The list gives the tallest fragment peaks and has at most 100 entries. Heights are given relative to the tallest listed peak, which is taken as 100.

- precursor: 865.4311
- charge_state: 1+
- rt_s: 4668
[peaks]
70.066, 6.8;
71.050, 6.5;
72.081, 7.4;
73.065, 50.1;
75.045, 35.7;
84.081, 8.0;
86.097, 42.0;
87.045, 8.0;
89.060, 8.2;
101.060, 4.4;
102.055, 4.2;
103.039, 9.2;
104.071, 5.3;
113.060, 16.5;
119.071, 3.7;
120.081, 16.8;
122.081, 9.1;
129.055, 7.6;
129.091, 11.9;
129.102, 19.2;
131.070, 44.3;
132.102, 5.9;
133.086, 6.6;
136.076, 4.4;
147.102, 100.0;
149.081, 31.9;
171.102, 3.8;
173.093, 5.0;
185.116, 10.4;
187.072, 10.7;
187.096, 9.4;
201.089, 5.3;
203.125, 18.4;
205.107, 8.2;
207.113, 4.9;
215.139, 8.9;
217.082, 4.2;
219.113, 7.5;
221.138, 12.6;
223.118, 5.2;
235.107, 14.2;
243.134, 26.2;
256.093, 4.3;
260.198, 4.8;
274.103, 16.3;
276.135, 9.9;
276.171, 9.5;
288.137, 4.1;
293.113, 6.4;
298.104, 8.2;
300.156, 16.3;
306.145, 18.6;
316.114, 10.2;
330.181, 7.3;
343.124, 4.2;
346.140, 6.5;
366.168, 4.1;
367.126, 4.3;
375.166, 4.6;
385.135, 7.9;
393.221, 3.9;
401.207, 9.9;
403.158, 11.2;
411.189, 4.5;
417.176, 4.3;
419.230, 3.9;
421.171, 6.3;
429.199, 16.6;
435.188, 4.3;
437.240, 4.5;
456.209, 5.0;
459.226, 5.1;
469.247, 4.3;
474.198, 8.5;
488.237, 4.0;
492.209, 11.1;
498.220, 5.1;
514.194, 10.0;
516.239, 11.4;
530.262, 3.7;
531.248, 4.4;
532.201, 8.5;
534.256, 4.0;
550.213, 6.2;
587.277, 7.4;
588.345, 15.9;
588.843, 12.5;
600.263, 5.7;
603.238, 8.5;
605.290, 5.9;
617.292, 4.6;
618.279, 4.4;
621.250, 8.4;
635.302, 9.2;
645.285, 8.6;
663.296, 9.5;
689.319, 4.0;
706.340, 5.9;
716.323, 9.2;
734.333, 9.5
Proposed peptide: LEGESFAL 98%
Elemental formula: C39H60N8O14; Mass error: +1.1 ppm; Backbone bonds with an ion: 5 of 7; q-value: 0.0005; Neutral mass: 864.424 Da
What each peak is:
  86.10 imm. L/I
  102.06 imm. E
  120.08 imm. F
  132.10 y1
  215.14 a2
  243.13 b2
  300.16 b3
  411.19 b4-H2O
  419.23 y4-H2O
  429.20 b4
  437.24 y4
  498.22 b5-H2O
  605.29 y6-H2O
  635.30 a6
  645.29 b6-H2O
  663.30 b6
  706.34 a7
  716.32 b7-H2O
  734.33 b7

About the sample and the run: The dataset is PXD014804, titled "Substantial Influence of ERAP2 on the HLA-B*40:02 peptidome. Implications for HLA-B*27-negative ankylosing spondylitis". The sample was sourced from Homo sapiens. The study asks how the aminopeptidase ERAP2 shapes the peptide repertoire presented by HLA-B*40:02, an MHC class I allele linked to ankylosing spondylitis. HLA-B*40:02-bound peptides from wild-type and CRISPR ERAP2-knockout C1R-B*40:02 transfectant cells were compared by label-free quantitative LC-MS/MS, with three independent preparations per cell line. Conditions of this sample: strain: HMy2.C1R transfected with HLA-B*40:02; material: B lymphoblastoid cells; extract: HLA class I-bound peptides (W6/32 immunoaffinity, acid elution). The peptides were analyzed without enzymatic digestion. Instrument and fragmentation method: Q Exactive, HCD.